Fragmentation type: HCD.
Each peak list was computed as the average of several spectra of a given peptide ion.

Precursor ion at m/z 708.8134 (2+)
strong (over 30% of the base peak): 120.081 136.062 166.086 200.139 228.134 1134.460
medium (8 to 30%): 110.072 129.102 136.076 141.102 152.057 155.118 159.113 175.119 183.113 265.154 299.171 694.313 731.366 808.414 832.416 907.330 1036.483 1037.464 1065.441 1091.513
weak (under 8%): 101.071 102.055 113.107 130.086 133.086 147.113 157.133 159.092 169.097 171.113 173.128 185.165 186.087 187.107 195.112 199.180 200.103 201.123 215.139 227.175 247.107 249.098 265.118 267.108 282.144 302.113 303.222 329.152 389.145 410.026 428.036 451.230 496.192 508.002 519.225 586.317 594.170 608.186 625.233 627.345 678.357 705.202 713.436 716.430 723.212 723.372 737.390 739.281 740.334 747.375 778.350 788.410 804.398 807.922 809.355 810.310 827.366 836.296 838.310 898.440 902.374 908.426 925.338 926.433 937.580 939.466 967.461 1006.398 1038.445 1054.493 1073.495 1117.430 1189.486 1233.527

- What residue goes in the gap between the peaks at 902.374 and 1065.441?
  The gap amounts to 163.067; the matching residue is tyrosine (Y) at residue mass 163.063.

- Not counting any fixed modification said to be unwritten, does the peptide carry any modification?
  Yes; phosphorylation on S7.

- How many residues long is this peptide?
  Number of residues: 12.

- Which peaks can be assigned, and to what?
  - 102.06: Imm-E
- 110.07: Imm-H
- 120.08: Imm-F
- 136.08: Imm-Y
- 159.11: int SV-CO
- 166.09: y1
- 169.10: int SV-H2O
- 187.11: int SV
- 200.14: a2
- 228.13: b2
- 249.10: int EH-H2O
- 265.15: y2
- 267.11: int EH
- 282.14: b3-NH3
- 299.17: b3
- 451.23: int AIEH
- 678.36: b6
- 747.38: b7-H3PO4
- 778.35: y7-H3PO4
- 804.40: b8-H3PO4
- 902.37: b8
- 967.46: b9-H3PO4
- 1054.49: b10-H3PO4
- 1065.44: b9
- 1091.51: y10-H3PO4
- 1134.46: b10-H2O
- 1189.49: y10
- 1233.53: b11-H2O

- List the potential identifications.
  #1 NIAIEHS(ph)GYSVF | 99%

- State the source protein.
  ATP synthase subunit beta (atpD, P0ABB4), residues 166 to 177.

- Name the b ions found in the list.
  b2, b3, b6, b8 and b9.

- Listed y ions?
  y1, y2 and y10.